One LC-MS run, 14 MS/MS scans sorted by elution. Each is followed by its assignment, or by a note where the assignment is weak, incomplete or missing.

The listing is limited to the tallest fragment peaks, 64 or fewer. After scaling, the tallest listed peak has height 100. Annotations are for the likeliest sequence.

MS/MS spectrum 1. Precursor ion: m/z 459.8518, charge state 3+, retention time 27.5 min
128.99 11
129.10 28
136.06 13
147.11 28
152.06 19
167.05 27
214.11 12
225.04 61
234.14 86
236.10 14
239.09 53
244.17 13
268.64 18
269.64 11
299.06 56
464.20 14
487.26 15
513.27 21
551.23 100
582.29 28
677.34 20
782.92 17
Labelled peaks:
147.11 y1+ +K
234.14 y2+ +S
464.20 y4+ +DD
551.23 y5+ +S
129.10 y1-H2O+
513.27 b5-H3PO4+
Call: KS[Phospho]LSDSESDDSK - 40%; KSLS[Phospho]DSESDDSK - 35%; KSLSDS[Phospho]ESDDSK - 15%
The doubt is over which residue is modified.
Protein's organism: Homo sapiens | Precursor neutral mass: 1376.534 Da

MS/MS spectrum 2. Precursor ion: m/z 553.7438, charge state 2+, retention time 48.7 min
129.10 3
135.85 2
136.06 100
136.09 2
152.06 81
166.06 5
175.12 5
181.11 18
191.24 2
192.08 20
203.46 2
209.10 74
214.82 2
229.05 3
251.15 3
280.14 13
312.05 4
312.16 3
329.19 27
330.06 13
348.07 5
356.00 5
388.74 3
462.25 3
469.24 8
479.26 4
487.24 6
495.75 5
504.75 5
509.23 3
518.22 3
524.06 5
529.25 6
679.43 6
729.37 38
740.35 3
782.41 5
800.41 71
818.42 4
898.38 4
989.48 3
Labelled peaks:
175.12 y1+ +R
329.19 y3+ +PG
898.38 y8+
518.22 y9++ +H
209.10 b2+ +AH
280.14 b3+ +A
312.16 y3-NH3+
529.25 y5-H3PO4+
729.37 y7-H3PO4+
800.41 y8-H3PO4+
469.24 y9-H3PO4++
509.23 y9-H2O++
462.25 b5-H2O+
181.11 a2+
504.75 precursor-H3PO4++
Call: AHASLMS[Phospho]PGR - 80%; AHAS[Phospho]LMSPGR - 15%
The doubt is over which residue is modified.
Protein's organism: Homo sapiens | Precursor neutral mass: 1105.473 Da

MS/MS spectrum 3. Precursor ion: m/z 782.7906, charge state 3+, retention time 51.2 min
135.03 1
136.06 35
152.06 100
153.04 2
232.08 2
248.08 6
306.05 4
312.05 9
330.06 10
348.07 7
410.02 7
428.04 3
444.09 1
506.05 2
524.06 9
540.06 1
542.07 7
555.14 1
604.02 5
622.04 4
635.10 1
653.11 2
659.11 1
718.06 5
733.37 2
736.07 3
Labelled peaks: none made
Call: no peptide assigned
Precursor neutral mass: 2345.350 Da

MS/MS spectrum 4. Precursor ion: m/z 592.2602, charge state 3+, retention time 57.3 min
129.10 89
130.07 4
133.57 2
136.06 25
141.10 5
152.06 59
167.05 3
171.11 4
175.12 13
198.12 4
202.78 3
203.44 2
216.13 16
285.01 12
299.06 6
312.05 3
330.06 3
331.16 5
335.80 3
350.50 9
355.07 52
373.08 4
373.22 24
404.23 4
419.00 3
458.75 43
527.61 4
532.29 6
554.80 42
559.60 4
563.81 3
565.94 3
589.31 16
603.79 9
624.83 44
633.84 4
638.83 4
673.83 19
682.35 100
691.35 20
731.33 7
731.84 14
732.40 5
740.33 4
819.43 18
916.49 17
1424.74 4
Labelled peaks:
175.12 y1+ +R
373.22 y3+ +PT
603.79 y9++
216.13 b2+ +SK
331.16 b3+ +D
554.80 y9-H3PO4++
731.33 y12-H3PO4++
198.12 b2-H2O+
559.60 precursor-H3PO4+++
Call: SKDAS[Phospho]PINRWS[Phospho]PTR - 70%; S[Phospho]KDASPINRWS[Phospho]PTR - 20%
The doubt is over which residue is modified.
Protein's organism: Homo sapiens | Precursor neutral mass: 1773.759 Da

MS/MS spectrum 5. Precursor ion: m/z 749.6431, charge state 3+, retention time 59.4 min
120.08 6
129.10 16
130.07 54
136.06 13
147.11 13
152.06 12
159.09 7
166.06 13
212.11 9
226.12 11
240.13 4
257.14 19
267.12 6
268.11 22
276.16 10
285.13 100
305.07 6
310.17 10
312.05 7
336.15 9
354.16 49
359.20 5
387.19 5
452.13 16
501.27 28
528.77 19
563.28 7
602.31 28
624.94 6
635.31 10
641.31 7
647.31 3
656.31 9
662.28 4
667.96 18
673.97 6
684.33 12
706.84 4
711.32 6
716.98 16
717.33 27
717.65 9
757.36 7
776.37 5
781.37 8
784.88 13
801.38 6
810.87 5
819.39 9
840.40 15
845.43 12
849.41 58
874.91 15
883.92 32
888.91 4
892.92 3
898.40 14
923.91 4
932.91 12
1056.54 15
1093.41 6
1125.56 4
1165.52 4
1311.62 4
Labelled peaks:
147.11 y1+ +K
276.16 y2+ +E
501.27 y4+ +PQ
602.31 y5+ +T
845.43 y7+ +KD
1056.54 y9+ +PN
528.77 y9++
898.40 y15++
285.13 b2+ +FH
452.13 b3+ +S[Phospho]
129.10 y1-H2O+
130.07 y2-NH3++
387.19 y3-NH3+
1125.56 y10-H3PO4+
563.28 y10-H3PO4++
1311.62 y11-H3PO4+
656.31 y11-H3PO4++
706.84 y12-H3PO4++
757.36 y13-H3PO4++
849.41 y15-H3PO4++
932.91 y16-H3PO4++
267.12 b2-H2O+
354.16 b3-H3PO4+
1093.41 b9-H3PO4+
257.14 a2+
716.98 precursor-H3PO4+++
226.12 internal-PQ
305.07 internal-HS[Phospho]
120.08 Imm-F
159.09 Imm-W
Call: FHS[Phospho]PSTTWS[Phospho]PNKDTPQEK - 99%
Modified residues: phosphorylation on S3 and phosphorylation on S9 | Error: -0.3 ppm | Intensity explained: 63% | Protein's organism: Homo sapiens | Precursor neutral mass: 2245.907 Da

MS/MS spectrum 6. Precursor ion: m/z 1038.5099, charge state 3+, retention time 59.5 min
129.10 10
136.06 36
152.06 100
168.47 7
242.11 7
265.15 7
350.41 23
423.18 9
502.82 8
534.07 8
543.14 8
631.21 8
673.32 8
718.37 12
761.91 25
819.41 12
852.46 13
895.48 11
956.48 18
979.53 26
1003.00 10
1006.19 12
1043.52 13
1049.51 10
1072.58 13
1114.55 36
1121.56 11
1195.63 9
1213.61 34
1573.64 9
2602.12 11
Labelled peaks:
718.37 y6+
819.41 y7+ +T
956.48 y8+ +H
1114.55 y10+ +AS
1213.61 y11+ +V
761.91 y14++ +PVI
129.10 y1-H2O+
895.48 y17-H3PO4++
979.53 y19-H3PO4++
242.11 b3-H2O+
Call: STAQQELDGKPAS[Phospho]PTPVIVASHTANKEEK - 55%; STAQQELDGKPASPT[Phospho]PVIVASHTANKEEK - 35%
The doubt is over which residue is modified.
Protein's organism: Homo sapiens | Precursor neutral mass: 3112.508 Da

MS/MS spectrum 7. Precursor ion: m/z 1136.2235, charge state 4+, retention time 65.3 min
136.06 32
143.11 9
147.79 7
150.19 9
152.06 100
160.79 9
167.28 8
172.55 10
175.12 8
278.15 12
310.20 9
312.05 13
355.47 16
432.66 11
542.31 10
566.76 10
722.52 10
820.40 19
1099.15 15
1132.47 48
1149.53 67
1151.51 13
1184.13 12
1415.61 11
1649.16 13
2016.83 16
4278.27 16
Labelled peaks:
278.15 y2+ +MK
542.31 b5+
820.40 b7+ +YD
1149.53 b10+ +SQN
566.76 b10-NH3++
Call: RQSGLYDSQNPPTVNNC[Carbamidomethyl]AQDRES[Phospho]PDGSYTEEQSQESEMK - 15%; RQSGLYDSQNPPTVNNC[Carbamidomethyl]AQDRESPDGSYTEEQSQES[Phospho]EMK - 10%; RQSGLYDSQNPPTVNNC[Carbamidomethyl]AQDRESPDGSYTEEQS[Phospho]QESEMK - 10%; RQSGLYDSQNPPTVNNC[Carbamidomethyl]AQDRESPDGS[Phospho]YTEEQSQESEMK - 10%
The doubt is over which residue is modified.
Precursor neutral mass: 4540.865 Da

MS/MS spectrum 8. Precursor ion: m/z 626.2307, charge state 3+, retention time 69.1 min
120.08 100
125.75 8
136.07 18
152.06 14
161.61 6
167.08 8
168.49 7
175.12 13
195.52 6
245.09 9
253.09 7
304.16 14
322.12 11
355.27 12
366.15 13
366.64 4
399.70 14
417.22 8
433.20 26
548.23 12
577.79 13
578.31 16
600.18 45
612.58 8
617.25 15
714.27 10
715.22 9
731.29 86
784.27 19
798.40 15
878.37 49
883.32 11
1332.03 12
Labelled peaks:
175.12 y1+ +R
304.16 y2+ +E
433.20 y3+ +E
548.23 y4+ +D
715.22 y5+ +S[Phospho]
253.09 b2+ +DH
617.25 y5-H3PO4+
731.29 y6-H3PO4+
366.15 y6-H3PO4++
878.37 y7-H3PO4+
322.12 b3-H3PO4+
600.18 b5-H2O+
784.27 b7-H2O+
883.32 b8-H2O+
120.08 Imm-F
Call: DHS[Phospho]PTPSVFNS[Phospho]DEER - 90%; DHSPT[Phospho]PSVFNS[Phospho]DEER - 5%
The doubt is over which residue is modified.
Modified residues: phosphorylation on S3 and phosphorylation on S11 | Error: -0.6 ppm | Intensity explained: 70% | Protein's organism: Homo sapiens | Precursor neutral mass: 1875.670 Da

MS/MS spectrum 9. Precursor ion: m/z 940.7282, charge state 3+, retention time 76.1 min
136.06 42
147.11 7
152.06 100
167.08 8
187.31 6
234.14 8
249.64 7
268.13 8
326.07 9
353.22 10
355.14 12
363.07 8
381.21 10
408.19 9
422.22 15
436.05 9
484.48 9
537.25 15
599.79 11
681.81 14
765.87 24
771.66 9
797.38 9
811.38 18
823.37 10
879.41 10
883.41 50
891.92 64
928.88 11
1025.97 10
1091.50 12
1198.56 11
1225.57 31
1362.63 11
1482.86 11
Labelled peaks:
147.11 y1+ +K
234.14 y2+ +S
422.22 y4+ +ST
537.25 y5+ +D
883.41 y8+ +AFQ
1225.57 y11+ +DNI
1362.63 y12+ +H
681.81 y12++
765.87 y14++ +PA
326.07 b3+ +SAS[Phospho]
879.41 y17-H3PO4++
Call: SAS[Phospho]PTIEAQGTS[Phospho]PAHDNIAFQDSTSK - 50%; S[Phospho]ASPTIEAQGTS[Phospho]PAHDNIAFQDSTSK - 20%; SAS[Phospho]PTIEAQGT[Phospho]SPAHDNIAFQDSTSK - 10%
The doubt is over which residue is modified.
Precursor neutral mass: 2819.163 Da

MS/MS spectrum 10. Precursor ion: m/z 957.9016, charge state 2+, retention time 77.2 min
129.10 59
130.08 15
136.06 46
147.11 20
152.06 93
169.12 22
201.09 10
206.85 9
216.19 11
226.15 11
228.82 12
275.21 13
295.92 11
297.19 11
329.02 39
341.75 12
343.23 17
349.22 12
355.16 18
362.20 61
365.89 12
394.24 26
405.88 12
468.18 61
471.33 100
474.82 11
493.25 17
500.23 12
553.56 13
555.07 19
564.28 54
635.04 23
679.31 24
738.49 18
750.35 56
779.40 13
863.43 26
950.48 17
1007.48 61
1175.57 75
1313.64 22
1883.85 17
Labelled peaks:
147.11 y1+ +K
362.20 y3+ +SQ
493.25 y4+ +M
564.28 y5+ +A
679.31 y6+ +D
750.35 y7+ +A
863.43 y8+ +L
950.48 y9+ +S
1007.48 y10+ +G
1175.57 y12+ +PA
201.09 b2+ +EA
129.10 y1-H2O+
130.08 y1-NH3+
468.18 b5-H2O+
Call: EANNGSS[Phospho]PAGSLADAMSQK - 75%; EANNGS[Phospho]SPAGSLADAMSQK - 20%
The doubt is over which residue is modified.
Protein's organism: Homo sapiens | Precursor neutral mass: 1913.789 Da

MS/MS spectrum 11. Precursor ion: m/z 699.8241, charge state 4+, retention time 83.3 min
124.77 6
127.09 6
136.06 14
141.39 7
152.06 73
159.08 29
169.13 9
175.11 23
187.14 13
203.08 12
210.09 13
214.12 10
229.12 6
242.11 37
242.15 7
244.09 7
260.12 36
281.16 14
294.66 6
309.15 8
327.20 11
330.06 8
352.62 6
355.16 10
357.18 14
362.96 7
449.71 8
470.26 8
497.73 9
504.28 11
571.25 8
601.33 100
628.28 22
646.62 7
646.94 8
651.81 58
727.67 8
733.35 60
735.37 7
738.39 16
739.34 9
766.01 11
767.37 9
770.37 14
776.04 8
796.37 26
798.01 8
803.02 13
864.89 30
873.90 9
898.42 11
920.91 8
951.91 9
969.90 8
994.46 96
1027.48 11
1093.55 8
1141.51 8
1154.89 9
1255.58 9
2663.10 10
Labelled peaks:
504.28 y4+
601.33 y5+ +P
738.39 y6+ +H
898.42 y7+ +C[Carbamidomethyl]
449.71 y7++
1027.48 y8+ +E
1141.51 y9+ +N
571.25 y9++
628.28 y10++ +N
733.35 y12++ +PI
727.67 y18+++
766.01 y19+++ +D
159.08 b2+ +TG
260.12 b3+ +T
796.37 y14-H3PO4++
864.89 y15-H3PO4++
242.11 b3-H2O+
229.12 internal-DL
242.15 internal-LQ
244.09 internal-QD
357.18 internal-LQD
470.26 internal-LQDL
Call: TGTLQDLIQHGS[Phospho]PINNEC[Carbamidomethyl]HPSLER - 99%
Modified residues: phosphorylation on S12 and carbamidomethylation on C18 | Error: -0.9 ppm | Intensity explained: 45% | Protein's organism: Homo sapiens | Precursor neutral mass: 2795.267 Da

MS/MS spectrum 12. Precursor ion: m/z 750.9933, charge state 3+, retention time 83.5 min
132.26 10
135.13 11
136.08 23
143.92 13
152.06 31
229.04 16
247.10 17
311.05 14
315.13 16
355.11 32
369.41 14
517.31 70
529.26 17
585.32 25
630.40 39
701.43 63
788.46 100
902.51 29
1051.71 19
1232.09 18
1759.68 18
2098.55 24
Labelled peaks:
517.31 y4+
630.40 y5+ +I
701.43 y6+ +A
788.46 y7+ +S
902.51 y8+ +N
585.32 y11-H3PO4++
315.13 b4-H3PO4+
Call: TGSS[Phospho]PNSVSSS[Phospho]PTNSAITQLR - 50%; TGS[Phospho]SPNSVSSS[Phospho]PTNSAITQLR - 10%; TGSSPNS[Phospho]VSSS[Phospho]PTNSAITQLR - 5%; T[Phospho]GSSPNSVSSS[Phospho]PTNSAITQLR - 5%
The doubt is over which residue is modified.
Precursor neutral mass: 2249.958 Da

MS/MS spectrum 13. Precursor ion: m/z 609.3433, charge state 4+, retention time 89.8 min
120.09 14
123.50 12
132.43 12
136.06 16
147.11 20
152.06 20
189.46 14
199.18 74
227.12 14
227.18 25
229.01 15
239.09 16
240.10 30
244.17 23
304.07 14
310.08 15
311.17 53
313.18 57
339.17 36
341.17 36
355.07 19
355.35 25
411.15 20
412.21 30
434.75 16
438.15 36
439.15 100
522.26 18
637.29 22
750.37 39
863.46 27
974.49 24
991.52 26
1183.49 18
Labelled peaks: none made
Call: unidentified
Precursor neutral mass: 2433.344 Da

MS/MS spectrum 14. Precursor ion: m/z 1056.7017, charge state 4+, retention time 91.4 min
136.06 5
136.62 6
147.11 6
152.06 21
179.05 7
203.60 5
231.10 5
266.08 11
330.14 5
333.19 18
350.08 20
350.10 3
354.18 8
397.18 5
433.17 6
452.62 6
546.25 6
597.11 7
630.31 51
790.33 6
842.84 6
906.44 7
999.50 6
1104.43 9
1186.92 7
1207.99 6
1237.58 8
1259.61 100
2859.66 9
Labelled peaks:
147.11 y1+ +K
333.19 y2+ +W
906.44 y7+
1259.61 y10+ +PQQ
630.31 y10++
1104.43 b19++
433.17 b4-H2O+
546.25 b5-H2O+
231.10 internal-TE
354.18 internal-QPQ
Call: YGTELNQGDMKPPS[Phospho]YDSDEGNETEVQPQQNSQLMWK - 15%; YGTELNQGDMKPPSYDS[Phospho]DEGNETEVQPQQNSQLMWK - 15%; YGT[Phospho]ELNQGDMKPPSYDSDEGNETEVQPQQNSQLMWK - 15%; YGTELNQGDMKPPSY[Phospho]DSDEGNETEVQPQQNSQLMWK - 10%
The doubt is over which residue is modified.
Precursor neutral mass: 4222.778 Da

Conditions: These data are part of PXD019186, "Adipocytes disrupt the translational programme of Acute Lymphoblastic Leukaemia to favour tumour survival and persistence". Origin (species): Homo sapiens. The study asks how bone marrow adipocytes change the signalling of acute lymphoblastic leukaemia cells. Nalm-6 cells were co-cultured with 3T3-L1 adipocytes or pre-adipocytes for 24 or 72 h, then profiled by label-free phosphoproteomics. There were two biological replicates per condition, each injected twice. Sample details: strain: Nalm-6; material: leukaemia cells isolated from co-culture; health: acute lymphoblastic leukaemia; medium: RPMI 1640 with 10% FBS; extract: phosphopeptides (TiO2 enrichment). The protein sample was treated with trypsin for digestion. Acquisition was done on Q Exactive.